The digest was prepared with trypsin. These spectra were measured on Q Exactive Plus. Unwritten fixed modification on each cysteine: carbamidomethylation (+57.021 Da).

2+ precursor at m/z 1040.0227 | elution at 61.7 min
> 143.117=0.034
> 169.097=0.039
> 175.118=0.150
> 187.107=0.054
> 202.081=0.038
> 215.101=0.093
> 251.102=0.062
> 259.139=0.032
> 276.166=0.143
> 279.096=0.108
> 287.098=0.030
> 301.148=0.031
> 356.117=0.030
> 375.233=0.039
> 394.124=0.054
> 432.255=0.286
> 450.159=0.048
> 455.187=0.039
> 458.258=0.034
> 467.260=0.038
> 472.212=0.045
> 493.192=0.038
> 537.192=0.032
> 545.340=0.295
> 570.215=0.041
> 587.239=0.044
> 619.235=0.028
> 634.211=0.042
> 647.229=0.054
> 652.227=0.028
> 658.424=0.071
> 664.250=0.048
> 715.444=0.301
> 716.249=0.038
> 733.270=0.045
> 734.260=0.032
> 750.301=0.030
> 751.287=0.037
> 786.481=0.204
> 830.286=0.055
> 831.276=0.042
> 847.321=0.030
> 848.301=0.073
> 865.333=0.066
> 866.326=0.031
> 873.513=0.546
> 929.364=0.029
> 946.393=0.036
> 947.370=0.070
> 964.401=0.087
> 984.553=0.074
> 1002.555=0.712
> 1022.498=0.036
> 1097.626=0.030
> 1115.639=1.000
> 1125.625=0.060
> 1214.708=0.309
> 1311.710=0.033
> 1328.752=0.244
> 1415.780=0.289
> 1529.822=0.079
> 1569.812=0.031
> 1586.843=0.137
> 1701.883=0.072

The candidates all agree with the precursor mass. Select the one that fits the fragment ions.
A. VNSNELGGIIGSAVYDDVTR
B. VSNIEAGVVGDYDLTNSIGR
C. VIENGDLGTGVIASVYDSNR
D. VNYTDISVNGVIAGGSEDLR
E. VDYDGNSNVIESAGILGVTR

Candidate E. Series b and y, matched ions: 5 for A, 4 for B, 1 for C, 1 for D and 23 for E.

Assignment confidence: confident, 99%
Fragment annotation: y11 at 1115.639, y10 at 1002.555, y9 at 873.513, y12 at 1214.708, y7 at 715.444, y5 at 545.340, y14 at 1415.780, y4 at 432.255, y13 at 1328.752, y8 at 786.481, y1 at 175.118, y2 at 276.166, y16 at 1586.843, int(DY) at 279.096, b2 at 215.101, b9 at 964.401, y15 at 1529.822, y10-H2O at 984.553, b8-NH3 at 848.301, y17 at 1701.883, y6 at 658.424, b9-NH3 at 947.370, b8 at 865.333, int(DY-CO) at 251.102, a2 at 187.107, b6-NH3 at 647.229, int(DYD) at 394.124, b6 at 664.250, int(YDGN) at 450.159, b7-H2O at 733.270, y3 at 375.233, b4 at 493.192, int(NS) at 202.081, b7 at 751.287, b9-H2O at 946.393, b7-NH3 at 734.260, y2-NH3 at 259.139, y16-NH3 at 1569.812, int(SNV) at 301.148, b8-H2O at 847.321, y11-H2O at 1097.626, int(DGN) at 287.098